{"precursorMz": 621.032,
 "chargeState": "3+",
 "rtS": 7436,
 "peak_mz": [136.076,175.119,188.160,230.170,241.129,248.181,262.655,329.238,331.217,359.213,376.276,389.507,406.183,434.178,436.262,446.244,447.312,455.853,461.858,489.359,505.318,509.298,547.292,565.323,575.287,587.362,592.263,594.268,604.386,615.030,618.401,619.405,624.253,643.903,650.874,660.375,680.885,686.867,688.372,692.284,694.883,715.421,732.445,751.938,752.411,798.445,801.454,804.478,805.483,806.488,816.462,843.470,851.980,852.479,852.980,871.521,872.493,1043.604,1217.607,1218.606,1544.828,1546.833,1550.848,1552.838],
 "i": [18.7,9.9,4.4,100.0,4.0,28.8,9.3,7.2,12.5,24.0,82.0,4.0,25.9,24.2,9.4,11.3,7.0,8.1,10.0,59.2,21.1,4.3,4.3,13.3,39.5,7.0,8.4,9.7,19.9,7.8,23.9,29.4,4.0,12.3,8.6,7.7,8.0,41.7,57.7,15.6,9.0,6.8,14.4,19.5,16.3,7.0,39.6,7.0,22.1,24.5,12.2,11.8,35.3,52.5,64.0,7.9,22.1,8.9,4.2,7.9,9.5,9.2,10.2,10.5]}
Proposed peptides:
* [+229.1629]-ESELLATRQDLK[+229.1629], near certain, 99%
Molecular formula: C75[13C]8H143N19[15N]2O26
Calculated mass: 1860.0722 Da
Intensity explained: 51%
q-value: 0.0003
From protein: Early endosome antigen 1 (EEA1, Q15075)
Neutral mass: 1860.074 Da
Order taken from the database: T7-R8
Annotated peaks: 230.170 = cleaved tag; 331.217 = a1; 359.213 = b1; 376.276 = y1; 436.262 = y5-NH3(2+); 446.244 = b2; 489.359 = y2; 547.292 = a3; 565.323 = b8(2+); 575.287 = b3; 587.362 = y8(2+); 604.386 = y3; 615.030 = prec-H2O(3+); 643.903 = y9(2+); 660.375 = a4; 686.867 = b10(2+); 688.372 = b4; 715.421 = y4-NH3; 732.445 = y4; 751.938 = y11(2+); 801.454 = b5; 871.521 = y5-NH3; 872.493 = b6; 1043.604 = y7-NH3

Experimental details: The sample was sourced from Homo sapiens. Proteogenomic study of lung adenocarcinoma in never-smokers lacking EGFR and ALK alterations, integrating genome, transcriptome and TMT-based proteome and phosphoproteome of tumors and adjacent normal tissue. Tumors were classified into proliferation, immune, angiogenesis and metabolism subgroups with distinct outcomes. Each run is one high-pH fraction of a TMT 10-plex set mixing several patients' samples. Recorded for this sample: material: lung tissue; clinical group: never-smoker lung adenocarcinoma without EGFR or ALK alteration; extract: tryptic peptides, high-pH reversed-phase fraction, global proteome; fraction: 8. Digest: trypsin. Fragment spectra were generated by HCD and measured on Q Exactive.